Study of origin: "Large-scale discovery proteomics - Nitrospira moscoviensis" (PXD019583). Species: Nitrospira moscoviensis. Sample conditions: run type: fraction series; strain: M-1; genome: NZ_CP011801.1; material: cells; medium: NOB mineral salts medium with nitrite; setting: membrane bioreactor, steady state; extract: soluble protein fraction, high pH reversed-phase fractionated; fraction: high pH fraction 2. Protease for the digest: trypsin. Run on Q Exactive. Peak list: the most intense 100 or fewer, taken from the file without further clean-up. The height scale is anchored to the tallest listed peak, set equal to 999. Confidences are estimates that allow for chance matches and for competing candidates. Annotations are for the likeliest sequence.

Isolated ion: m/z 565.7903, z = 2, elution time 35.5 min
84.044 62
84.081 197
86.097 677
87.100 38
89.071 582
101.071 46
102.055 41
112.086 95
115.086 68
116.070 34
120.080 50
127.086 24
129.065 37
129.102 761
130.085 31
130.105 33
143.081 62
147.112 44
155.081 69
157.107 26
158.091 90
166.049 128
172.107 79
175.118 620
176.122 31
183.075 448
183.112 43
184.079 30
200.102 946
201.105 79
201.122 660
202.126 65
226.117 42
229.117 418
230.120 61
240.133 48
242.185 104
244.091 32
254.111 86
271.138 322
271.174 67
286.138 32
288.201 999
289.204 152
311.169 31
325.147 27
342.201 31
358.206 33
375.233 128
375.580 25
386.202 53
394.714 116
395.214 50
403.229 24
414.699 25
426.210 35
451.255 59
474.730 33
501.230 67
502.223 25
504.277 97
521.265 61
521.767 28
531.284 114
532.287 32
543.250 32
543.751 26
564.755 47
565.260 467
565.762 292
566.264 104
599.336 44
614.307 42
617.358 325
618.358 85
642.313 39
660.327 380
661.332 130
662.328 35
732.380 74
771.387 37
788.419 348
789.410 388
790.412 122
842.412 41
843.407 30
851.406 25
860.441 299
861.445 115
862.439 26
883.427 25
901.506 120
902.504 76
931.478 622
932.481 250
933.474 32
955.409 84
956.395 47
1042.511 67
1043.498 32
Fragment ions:
175.118	y1 +R
288.201	y2 +L
375.233	y3 +S
504.277	y4 +E
617.358	y5 +L
732.380	y6 +D
789.410	y7 +G
860.441	y8 +A
931.478	y9 +A
200.102	b2 +AQ
271.138	b3 +A
157.107	y1-H2O
158.091	y1-NH3
271.174	y2-NH3
358.206	y3-NH3
386.202	y7-H2O++
1042.511	y10-NH3
521.265	y10-H2O++
183.075	b2-NH3
254.111	b3-NH3
325.147	b4-NH3
172.107	a2
115.086	internal AA-CO
129.065	internal AG
143.081	internal AA
183.112	internal SL-H2O
201.122	internal SL
244.091	internal AGD
286.138	internal GDL
84.044	imm(E-H2O)
86.097	imm(L/I)
101.071	imm(Q)
102.055	imm(E)
112.086	imm(R-NH3)
87.100	imm(L/I) 13C
176.122	y1 13C
184.079	b2-NH3 13C
201.105	b2 13C
202.126	internal SL 13C
289.204	y2 13C
521.767	y10-H2O++ 13C
618.358	y5 13C
790.412	y7 13C
861.445	y8 13C
932.481	y9 13C
Candidates, best first: {"AQAAGDLESLR": 0.99}
PTMs: none; Molecular formula: C46H79N15O18; Theoretical neutral mass: 1129.5728 Da; Share of listed intensity explained: 60%; Order taken from the database: A1-Q2
Likely co-fragmented peptide: DLLKEQDLR [z=2] - b2 229.117, b3 342.201, y3 403.229, y4 531.284, b5 599.336, y5 660.327, y6 788.419, y7 901.506